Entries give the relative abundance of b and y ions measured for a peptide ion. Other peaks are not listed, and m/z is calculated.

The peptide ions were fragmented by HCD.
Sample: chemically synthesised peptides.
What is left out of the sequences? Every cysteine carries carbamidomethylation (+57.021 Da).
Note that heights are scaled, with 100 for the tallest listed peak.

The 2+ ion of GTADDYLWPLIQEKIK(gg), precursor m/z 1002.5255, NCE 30
159.0764, Intensität 3 [b2];
261.1557, Intensität 11 [y1];
345.1405, Intensität 3 [b4];
374.2398, Intensität 7 [y2];
460.1674, Intensität 4 [b5];
502.3347, Intensität 13 [y3];
541.8320, Intensität 3 [y8++];
623.2308, Intensität 8 [b6];
631.3774, Intensität 8 [y4];
634.8717, Intensität 2 [y9++];
736.3148, Intensität 15 [b7];
759.4359, Intensität 12 [y5];
872.5200, Intensität 7 [y6];
922.3941, Intensität 12 [b8];
985.6041, Intensität 2 [y7];
1082.6569, Intensität 100 [y8];
1268.7361, Intensität 31 [y9];
1381.8202, Intensität 6 [y10];
1544.8835, Intensität 2 [y11]

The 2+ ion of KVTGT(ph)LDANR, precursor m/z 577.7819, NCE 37
175.1190, Intensität 38 [y1];
228.1707, Intensität 32 [b2];
289.1619, Intensität 8 [y2];
329.2183, Intensität 8 [b3];
360.1990, Intensität 100 [y3];
386.2398, Intensität 5 [b4];
475.2259, Intensität 43 [y4];
588.3100, Intensität 57 [y5];
795.3648, Intensität 5 [b7];
826.3455, Intensität 41 [y7];
927.3931, Intensität 32 [y8];
1026.4615, Intensität 8 [y9]

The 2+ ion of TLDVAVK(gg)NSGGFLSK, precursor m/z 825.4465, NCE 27
147.1128, Intensität 12 [y1];
215.1390, Intensität 22 [b2];
234.1448, Intensität 27 [y2];
330.1660, Intensität 81 [b3];
347.2289, Intensität 13 [y3];
429.2344, Intensität 26 [b4];
500.2715, Intensität 35 [b5];
526.2802, Intensität 9 [y9++];
551.3188, Intensität 8 [y5];
575.8144, Intensität 12 [y10++];
599.3399, Intensität 19 [b6];
608.3402, Intensität 16 [y6];
611.3329, Intensität 18 [y11++];
660.8671, Intensität 19 [y12++];
695.3723, Intensität 25 [y7];
718.3806, Intensität 36 [y13++];
809.4152, Intensität 65 [y8];
841.4778, Intensität 15 [b7];
1051.5531, Intensität 100 [y9];
1150.6215, Intensität 67 [y10];
1221.6586, Intensität 90 [y11];
1303.6641, Intensität 7 [b12];
1320.7271, Intensität 12 [y12];
1416.7482, Intensität 9 [b13];
1435.7540, Intensität 27 [y13];
1503.7802, Intensität 5 [b14]

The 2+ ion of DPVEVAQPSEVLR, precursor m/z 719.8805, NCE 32
175.1190, Intensität 9 [y1];
213.0870, Intensität 30 [b2];
288.2030, Intensität 3 [y2];
312.1554, Intensität 38 [b3];
387.2714, Intensität 6 [y3];
441.1980, Intensität 72 [b4];
516.3140, Intensität 1 [y4];
540.2664, Intensität 32 [b5];
603.3461, Intensität 3 [y5];
611.3035, Intensität 17 [b6];
700.3988, Intensität 100 [y6];
739.3621, Intensität 5 [b7];
828.4574, Intensität 35 [y7];
899.4945, Intensität 97 [y8];
998.5629, Intensität 60 [y9];
1127.6055, Intensität 57 [y10];
1226.6740, Intensität 11 [y11]

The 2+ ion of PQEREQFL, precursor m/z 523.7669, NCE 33
132.1019, Intensität 22 [y1];
226.1186, Intensität 32 [b2];
279.1703, Intensität 37 [y2];
320.6561, Intensität 7 [b5++];
355.1612, Intensität 5 [b3];
384.6854, Intensität 62 [b6++];
458.2196, Intensität 10 [b7++];
640.3049, Intensität 15 [b5];
692.3726, Intensität 13 [y5];
768.3635, Intensität 84 [b6];
821.4152, Intensität 78 [y6];
915.4319, Intensität 26 [b7];
949.4738, Intensität 100 [y7]

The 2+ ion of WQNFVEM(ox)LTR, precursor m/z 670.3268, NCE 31
175.1190, Intensität 14 [y1];
276.1666, Intensität 10 [y2];
315.1452, Intensität 43 [b2];
389.2507, Intensität 8 [y3];
429.1881, Intensität 10 [b3];
536.2861, Intensität 16 [y4];
576.2565, Intensität 5 [b4];
665.3287, Intensität 37 [y5];
675.3250, Intensität 2 [b5];
764.3971, Intensität 37 [y6];
911.4655, Intensität 30 [y7];
1025.5084, Intensität 100 [y8];
1153.5670, Intensität 13 [y9];
1165.5347, Intensität 2 [b9]

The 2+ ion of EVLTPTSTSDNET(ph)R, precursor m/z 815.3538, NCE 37
175.1190, Intensität 25 [y1];
229.1183, Intensität 100 [b2];
342.2024, Intensität 26 [b3];
443.2500, Intensität 10 [b4];
594.2324, Intensität 6 [y10++];
599.2185, Intensität 12 [y4];
801.2775, Intensität 7 [y6];
902.3251, Intensität 6 [y7];
989.3572, Intensität 19 [y8];
1187.4576, Intensität 34 [y10]